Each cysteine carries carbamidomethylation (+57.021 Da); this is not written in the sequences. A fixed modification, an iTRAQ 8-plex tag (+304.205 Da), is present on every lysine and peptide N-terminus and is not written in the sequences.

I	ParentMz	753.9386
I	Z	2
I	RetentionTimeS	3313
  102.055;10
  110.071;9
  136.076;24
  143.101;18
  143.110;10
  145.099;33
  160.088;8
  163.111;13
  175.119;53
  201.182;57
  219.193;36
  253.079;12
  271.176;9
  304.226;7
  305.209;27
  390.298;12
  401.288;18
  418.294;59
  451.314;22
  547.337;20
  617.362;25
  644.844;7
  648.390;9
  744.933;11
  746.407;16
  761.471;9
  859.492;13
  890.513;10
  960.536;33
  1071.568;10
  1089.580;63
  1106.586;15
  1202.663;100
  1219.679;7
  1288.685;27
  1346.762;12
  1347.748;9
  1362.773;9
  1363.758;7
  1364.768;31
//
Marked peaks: y1 +R 175.119; y3 +LL 401.288; y5 +SE 617.362; y6 +E 746.407; y7 +L 859.492; y8 +T 960.536; y9 +E 1089.580; b1 +I 418.294; b2 +E 547.337; b3 +T 648.390; b4 +L 761.471; b5 +E 890.513; b7 +SE 1106.586; b8 +L 1219.679; y2-NH3 271.176; y9-H2O 1071.568; a1 390.298; prec-H2O^2+ 744.933; imm E 102.055
ID: IETLESELLR, probability 99%
Modified residues: only the fixed ones | Monoisotopic mass: 1505.8608 Da | Precursor error: +1.2 ppm | Explained intensity: 46% | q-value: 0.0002 | Protein: Kinesin motor domain-containing protein (C7M84_011347, A0A423T1M7) | Residues: 847-856 | Protein's organism: Penaeus vannamei | Observed mass: 1505.863 Da

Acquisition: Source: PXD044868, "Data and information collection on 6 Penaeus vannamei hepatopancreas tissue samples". Derived from Penaeus vannamei. Sample conditions: material: hepatopancreas; treatment: white spot syndrome virus infection; time: 12 h post infection. Cleaved with trypsin. Acquired on Q Exactive HF.